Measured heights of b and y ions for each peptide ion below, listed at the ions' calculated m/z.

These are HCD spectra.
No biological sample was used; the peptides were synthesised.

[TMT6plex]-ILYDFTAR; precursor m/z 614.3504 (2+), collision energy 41
175.119, 679 = y1
246.156, 100 = y2
343.254, 470 = b1
347.204, 60 = y3
456.338, 380 = b2
494.272, 889 = y4
609.299, 70 = y5
619.402, 180 = b3
734.429, 999 = b4
772.362, 110 = y6
881.497, 180 = b5
885.446, 250 = y7
982.545, 60 = b6

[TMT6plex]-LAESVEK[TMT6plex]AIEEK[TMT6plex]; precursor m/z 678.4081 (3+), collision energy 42
343.254, 999 = b1
376.276, 999 = y1
414.291, 579 = b2
505.318, 539 = y2
543.334, 709 = b3
588.374, 420 = y6++
608.371, 480 = b7++
630.366, 619 = b4
634.361, 619 = y3
643.890, 519 = b8++
652.895, 280 = y7++
700.432, 250 = b9++
702.429, 70 = y8++
729.434, 240 = b5
745.945, 260 = y9++
747.445, 410 = y4
764.953, 300 = b10++
810.466, 210 = y10++
818.482, 490 = y5
829.474, 200 = b11++
845.985, 390 = y11++
858.477, 370 = b6

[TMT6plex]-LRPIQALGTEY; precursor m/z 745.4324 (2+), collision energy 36
182.081, 400 = y1
311.124, 80 = y2
343.254, 80 = b1
419.279, 410 = b5++
454.798, 759 = b6++
499.355, 140 = b2
511.340, 559 = b7++
539.850, 999 = b8++
590.374, 599 = b9++
654.896, 949 = b10++
709.492, 140 = b4
837.551, 330 = b5
908.588, 689 = b6
1021.672, 450 = b7
1078.693, 480 = b8
1147.611, 150 = y10
1179.741, 170 = b9
1308.784, 130 = b10

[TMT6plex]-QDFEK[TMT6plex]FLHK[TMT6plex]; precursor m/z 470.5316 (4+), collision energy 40
120.081, 999 = Imm-F
257.171, 450 = y2++
313.713, 30 = y3++
358.229, 180 = b1
376.276, 919 = y1
473.256, 759 = b2
513.335, 749 = y2
553.816, 989 = b5++
565.876, 50 = y5++
620.324, 260 = b3
626.419, 120 = y3
627.350, 300 = b6++
630.397, 20 = y6++
683.892, 70 = b7++
749.367, 210 = b4
761.445, 20 = y8++
773.487, 40 = y4

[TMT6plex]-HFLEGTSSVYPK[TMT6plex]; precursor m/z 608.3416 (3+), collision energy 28
237.168, 170 = y2++
318.700, 150 = y3++
367.229, 30 = b1
376.276, 160 = y1
378.716, 40 = b4++
407.226, 60 = b5++
457.750, 120 = b6++
473.328, 999 = y2
501.266, 60 = b7++
514.298, 20 = b2
544.782, 90 = b8++
594.317, 30 = b9++
627.382, 50 = b3
636.392, 400 = y3
735.460, 60 = y4
756.424, 50 = b4
813.446, 30 = b5
822.492, 30 = y5
909.524, 30 = y6
914.493, 30 = b6
1088.557, 40 = b8
1187.626, 70 = b9
1350.689, 20 = b10

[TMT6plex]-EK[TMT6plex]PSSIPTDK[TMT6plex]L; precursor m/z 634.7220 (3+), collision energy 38
132.102, 10 = y1
358.739, 240 = b2++
359.213, 110 = b1
401.747, 230 = y5++
407.265, 30 = b3++
450.781, 170 = b4++
458.289, 10 = y6++
489.360, 589 = y2
494.297, 999 = b5++
550.839, 559 = b6++
599.366, 20 = b7++
604.387, 160 = y3
649.890, 30 = b8++
705.434, 240 = y4
707.403, 160 = b9++
716.471, 120 = b2
772.477, 50 = y10++
802.487, 949 = y5
900.555, 20 = b4
915.571, 70 = y6
987.588, 120 = b5
1002.603, 20 = y7
1100.672, 90 = b6
1186.688, 70 = y9
1413.799, 20 = b9

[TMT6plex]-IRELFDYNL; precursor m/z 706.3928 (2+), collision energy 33
132.102, 20 = y1
246.145, 80 = y2
343.254, 10 = b1
371.245, 20 = b4++
409.208, 10 = y3
444.779, 50 = b5++
499.355, 10 = b2
502.292, 999 = b6++
583.824, 160 = b7++
628.398, 20 = b3
640.845, 480 = b8++
741.482, 10 = b4
888.550, 20 = b5
1003.577, 110 = b6
1166.641, 50 = b7
1280.684, 20 = b8

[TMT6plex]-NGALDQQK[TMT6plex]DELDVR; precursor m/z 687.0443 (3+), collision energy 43
175.119, 330 = y1
274.187, 999 = y2
344.213, 70 = b1
389.214, 10 = y3
401.235, 60 = b2
472.272, 100 = b3
502.298, 10 = y4
585.356, 30 = b4
631.341, 30 = y5
700.383, 80 = b5
714.896, 20 = b9++
779.417, 10 = b10++
828.441, 10 = b6
893.473, 20 = b12++

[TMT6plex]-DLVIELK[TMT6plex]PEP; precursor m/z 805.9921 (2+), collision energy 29
116.071, 30 = y1
342.166, 80 = y3
345.197, 150 = b1
458.281, 90 = b2
557.350, 180 = b3
635.413, 969 = b7++
670.434, 100 = b4
683.939, 50 = b8++
699.424, 60 = y4
748.460, 999 = b9++
799.476, 120 = b5
812.508, 60 = y5
912.560, 70 = b6
941.551, 90 = y6
1054.635, 110 = y7
1153.703, 60 = y8
1269.818, 80 = b7

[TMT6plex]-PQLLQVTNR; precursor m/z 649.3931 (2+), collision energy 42
175.119, 799 = y1
289.162, 130 = y2
327.223, 70 = b1
390.210, 170 = y3
455.282, 799 = b2
489.278, 120 = y4
568.366, 999 = b3
617.337, 120 = y5
681.450, 729 = b4
730.421, 210 = y6
809.508, 689 = b5
843.505, 200 = y7
908.577, 120 = b6
971.563, 150 = y8
1009.624, 40 = b7

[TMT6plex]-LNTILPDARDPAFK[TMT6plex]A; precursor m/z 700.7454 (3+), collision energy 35
343.254, 60 = b1
381.739, 30 = y5++
447.313, 20 = y2
457.297, 30 = b2
517.303, 30 = y7++
552.822, 999 = y8++
558.345, 70 = b3
594.381, 40 = y3
612.369, 20 = b9++
658.862, 20 = y10++
665.418, 30 = y4
669.883, 160 = b10++
671.429, 120 = b4
715.404, 20 = y11++
762.471, 210 = y5
771.946, 20 = y12++
784.513, 140 = b5
822.470, 10 = y13++
877.498, 30 = y6
879.491, 50 = y14++
996.593, 240 = b7
1316.716, 10 = y10

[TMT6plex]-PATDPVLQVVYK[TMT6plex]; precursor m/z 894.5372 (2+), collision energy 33
376.276, 190 = y1
398.260, 120 = b2
499.308, 100 = b3
539.339, 240 = y2
614.335, 999 = b4
638.407, 150 = y3
711.387, 10 = b5
737.476, 80 = y4
810.456, 90 = b6
865.534, 60 = y5
923.540, 70 = b7
978.619, 60 = y6
1051.599, 70 = b8
1150.667, 60 = b9
1174.740, 400 = y8
1249.735, 60 = b10
1289.767, 30 = y9
1390.814, 30 = y10
1412.799, 30 = b11